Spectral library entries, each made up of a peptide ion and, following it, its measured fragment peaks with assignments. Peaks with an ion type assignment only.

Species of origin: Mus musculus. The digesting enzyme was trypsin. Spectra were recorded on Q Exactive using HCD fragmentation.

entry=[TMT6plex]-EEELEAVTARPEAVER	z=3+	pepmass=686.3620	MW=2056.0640
 m/z (Th) Abundance       Ion
 1029.530         8        b7
 1011.522        10     b7-18
  942.485        11 b15^2 M+1
  941.976         8     b15^2
  930.462        28        b6
  910.470         6     y8-17
  877.460         6     b14^2
  859.425        37        b5
  850.436         8 y15^2 M+1
  849.935         6     y15^2
  839.431         5     y7-17
  827.930         9     b13^2
  792.912        10 b12^2 M+1
  792.409         9     b12^2
  730.382        19        b4
  720.889         7     y13^2
  700.364        31        y6
  680.360         5 precursor-18^3
  617.298        39        b3
  599.832        18     y11^2
  585.304        27     y5-18
  488.255        15        b2
  474.268        24        y4
  359.212        13        b1
  331.218         7        a1
  298.139         8 internal-PEA
  230.170        83   tag ion
  175.119       100        y1
  158.093        13     y1-17
  157.108         7     y1-18
  112.088        10 immonium R-17
  102.056        19 immonium E
$$$$
Assignment confidence: 0.99